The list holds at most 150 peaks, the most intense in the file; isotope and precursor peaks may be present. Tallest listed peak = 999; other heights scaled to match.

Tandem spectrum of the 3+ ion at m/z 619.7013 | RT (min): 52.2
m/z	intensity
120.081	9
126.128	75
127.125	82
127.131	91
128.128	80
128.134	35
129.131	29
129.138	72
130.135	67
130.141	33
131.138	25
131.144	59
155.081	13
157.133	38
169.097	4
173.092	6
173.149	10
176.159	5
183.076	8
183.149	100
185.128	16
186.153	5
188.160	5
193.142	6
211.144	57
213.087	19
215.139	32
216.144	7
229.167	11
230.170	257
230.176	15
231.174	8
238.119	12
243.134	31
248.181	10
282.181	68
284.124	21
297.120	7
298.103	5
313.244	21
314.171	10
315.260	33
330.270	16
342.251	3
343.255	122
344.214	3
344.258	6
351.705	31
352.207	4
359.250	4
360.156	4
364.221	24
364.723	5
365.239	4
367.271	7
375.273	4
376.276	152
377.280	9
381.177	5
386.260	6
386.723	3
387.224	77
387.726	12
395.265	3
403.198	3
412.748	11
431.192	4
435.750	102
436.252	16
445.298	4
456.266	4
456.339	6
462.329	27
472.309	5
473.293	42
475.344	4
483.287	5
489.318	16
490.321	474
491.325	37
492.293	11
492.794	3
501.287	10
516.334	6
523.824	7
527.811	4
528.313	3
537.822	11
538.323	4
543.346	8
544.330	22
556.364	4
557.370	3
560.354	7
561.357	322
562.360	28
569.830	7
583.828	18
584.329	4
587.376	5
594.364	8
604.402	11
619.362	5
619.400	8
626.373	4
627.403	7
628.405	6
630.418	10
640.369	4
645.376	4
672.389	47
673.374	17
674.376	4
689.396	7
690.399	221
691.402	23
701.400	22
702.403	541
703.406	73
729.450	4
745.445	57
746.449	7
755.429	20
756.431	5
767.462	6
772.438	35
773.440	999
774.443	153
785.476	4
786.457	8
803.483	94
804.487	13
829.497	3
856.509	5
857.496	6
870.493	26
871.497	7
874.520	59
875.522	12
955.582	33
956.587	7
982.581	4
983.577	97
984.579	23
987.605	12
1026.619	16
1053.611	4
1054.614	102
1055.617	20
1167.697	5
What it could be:
1. (+229.16)-LFPDAPLALEANK(+229.16) 99%
Modifications: a TMT 6/10/11-plex tag on the N-terminus and a TMT 6/10/11-plex tag on K13 | Chemical formula: C81[13C]8H143N17[15N]2O23 | Calculated mass: 1856.0813 Da | Error: +0.4 ppm | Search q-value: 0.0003 | Source protein: Interleukin enhancer-binding factor 3 (Ilf3, Q9JIL3) | Taxon: Rattus norvegicus | Neutral mass: 1856.082 Da | Order not fixed by the main ion series: A11-N12
Peak assignments: 120.081 -> immonium F; 126.128 -> tag reporter; 127.125 -> tag reporter; 127.131 -> tag reporter; 128.128 -> tag reporter; 128.134 -> tag reporter; 129.131 -> tag reporter; 129.138 -> tag reporter; 130.135 -> tag reporter; 130.141 -> tag reporter; 131.138 -> tag reporter; 131.144 -> tag reporter; 157.133 -> int LA-CO; 169.097 -> int AP; 183.149 -> int PL-CO; 185.128 -> int LA; 211.144 -> int PL; 213.087 -> int PD; 215.139 -> int LE-CO; 216.144 -> int LE-CO isotope; 230.170 -> intact tag; 231.174 -> intact tag isotope; 243.134 -> int LE; 282.181 -> int APL; 284.124 -> int PDA; 314.171 -> int ALE; 315.260 -> a_1; 343.255 -> b_1; 344.258 -> b_1 isotope; 359.250 -> y_1-NH3; 360.156 -> int FPD; 376.276 -> y_1; 377.280 -> y_1 isotope; 381.177 -> int PDAP; 395.265 -> int PLAL; 431.192 -> int FPDA; 462.329 -> a_2; 472.309 -> b_2-H2O; 473.293 -> y_2-NH3; 490.321 -> b_2; 491.325 -> b_2 isotope; 543.346 -> y_3-H2O; 544.330 -> y_3-NH3; 561.357 -> y_3; 562.360 -> y_3 isotope; 587.376 -> b_3; 672.389 -> y_4-H2O; 673.374 -> y_4-NH3; 674.376 -> y_4-NH3 isotope; 690.399 -> y_4; 691.402 -> y_4 isotope; 702.403 -> b_4; 703.406 -> b_4 isotope; 745.445 -> a_5; 746.449 -> a_5 isotope; 755.429 -> b_5-H2O; 756.431 -> b_5-H2O isotope; 773.440 -> b_5; 774.443 -> b_5 isotope; 785.476 -> y_5-H2O; 786.457 -> y_5-NH3; 803.483 -> y_5; 804.487 -> y_5 isotope; 856.509 -> y_6-H2O; 857.496 -> y_6-NH3; 870.493 -> b_6; 871.497 -> b_6 isotope; 874.520 -> y_6; 875.522 -> y_6 isotope; 955.582 -> a_7; 956.587 -> a_7 isotope; 983.577 -> b_7; 984.579 -> b_7 isotope; 987.605 -> y_7; 1026.619 -> a_8; 1054.614 -> b_8; 1055.617 -> b_8 isotope; 1167.697 -> b_9

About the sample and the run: The origin of the sample is Rattus norvegicus. The sample: material: whole brain. Cleavage enzyme: trypsin. Recorded with HCD fragmentation (instrument: Orbitrap Fusion).